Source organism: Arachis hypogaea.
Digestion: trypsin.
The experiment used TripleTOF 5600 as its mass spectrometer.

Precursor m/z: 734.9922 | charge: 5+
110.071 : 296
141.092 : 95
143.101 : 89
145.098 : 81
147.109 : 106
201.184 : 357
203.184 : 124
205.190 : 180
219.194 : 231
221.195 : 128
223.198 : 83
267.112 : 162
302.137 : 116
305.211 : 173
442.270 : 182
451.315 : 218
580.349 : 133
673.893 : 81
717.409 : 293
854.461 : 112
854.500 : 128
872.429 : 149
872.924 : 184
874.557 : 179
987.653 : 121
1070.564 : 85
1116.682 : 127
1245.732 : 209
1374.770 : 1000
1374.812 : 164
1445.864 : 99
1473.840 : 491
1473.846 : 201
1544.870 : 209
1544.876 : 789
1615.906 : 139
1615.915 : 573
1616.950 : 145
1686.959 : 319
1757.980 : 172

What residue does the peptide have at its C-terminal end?
Lysine, K.

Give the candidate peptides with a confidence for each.
(+304.21)-HK(+304.21)IEEEVAAAAAVGSGGFAFHEHHEK(+304.21)
Estimated confidence: 0.99

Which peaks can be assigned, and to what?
{"y1+": 451.315, "y2+": 580.349, "y3+": 717.409, "y4+": 854.461, "y13++": 872.429, "b1+": 442.270, "b2+": 874.557, "b3+": 987.653, "b4+": 1116.682, "b5+": 1245.732, "b6+": 1374.770, "b7+": 1473.846, "b8+": 1544.876, "b9+": 1615.915, "b10+": 1686.959, "b11+": 1757.980, "imm. H": 110.071, "tag ion": 305.211, "y13++ isotope": 872.924}

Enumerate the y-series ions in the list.
y1, y2, y3, y4 and y13.

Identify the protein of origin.
Abscisic stress-ripening protein (Ahy_B09g099345, A0A444XUG3), residues 178 to 203 (shared; other genes: 2).

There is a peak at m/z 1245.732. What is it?
The ion b5+ gives the peak at m/z 1245.732; it corresponds to the first 5 residues (HKIEE), charge 1+.

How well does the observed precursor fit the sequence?
The calculated value is m/z 734.9957, and the resulting error is -4.7 ppm.